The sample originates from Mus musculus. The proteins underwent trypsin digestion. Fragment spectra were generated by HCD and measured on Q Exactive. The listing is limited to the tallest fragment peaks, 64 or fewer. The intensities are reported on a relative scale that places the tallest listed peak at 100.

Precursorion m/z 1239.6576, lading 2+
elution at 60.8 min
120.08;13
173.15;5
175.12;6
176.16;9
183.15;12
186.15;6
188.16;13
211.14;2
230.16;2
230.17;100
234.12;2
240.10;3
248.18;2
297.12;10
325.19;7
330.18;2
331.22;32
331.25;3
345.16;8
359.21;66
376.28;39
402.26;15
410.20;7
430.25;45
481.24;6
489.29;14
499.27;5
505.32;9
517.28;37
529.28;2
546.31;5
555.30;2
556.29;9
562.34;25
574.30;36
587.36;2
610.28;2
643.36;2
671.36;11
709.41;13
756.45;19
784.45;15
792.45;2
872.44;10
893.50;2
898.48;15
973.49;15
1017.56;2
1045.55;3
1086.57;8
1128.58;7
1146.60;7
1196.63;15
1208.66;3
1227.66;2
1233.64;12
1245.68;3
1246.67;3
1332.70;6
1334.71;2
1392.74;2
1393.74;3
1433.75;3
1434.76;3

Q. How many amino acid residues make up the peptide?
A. It has 18 residues.

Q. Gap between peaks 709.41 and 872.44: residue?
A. A difference of 163.03 is observed; it matches methionine (M) with dioxidation, residue mass 163.03.

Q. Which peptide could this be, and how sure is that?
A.
1) [TMT6plex]-EASGPINFTVFLTM[Dioxidation]FGEK[TMT6plex] | high, 90%

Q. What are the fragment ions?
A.
mz,ion
120.08,imm. F
183.15,internal-PI-CO
211.14,internal-PI
230.17,cleaved tag
325.19,internal-PIN
331.22,a1
359.21,b1
376.28,y1
402.26,a2
430.25,b2
489.29,a3
499.27,b3-H2O
505.32,y2
517.28,b3
546.31,a4
556.29,b4-H2O
562.34,y3
574.30,b4
643.36,a5
671.36,b5
709.41,y4
756.45,a6
784.45,b6
872.44,y5
898.48,b7
973.49,y6
1017.56,a8
1045.55,b8
1086.57,y7
1128.58,b9-H2O
1146.60,b9
1227.66,b10-H2O
1233.64,y8
1245.68,b10
1246.67,b10 isotope
1332.70,y9
1392.74,b11
1393.74,b11 isotope
1433.75,y10
1434.76,y10 isotope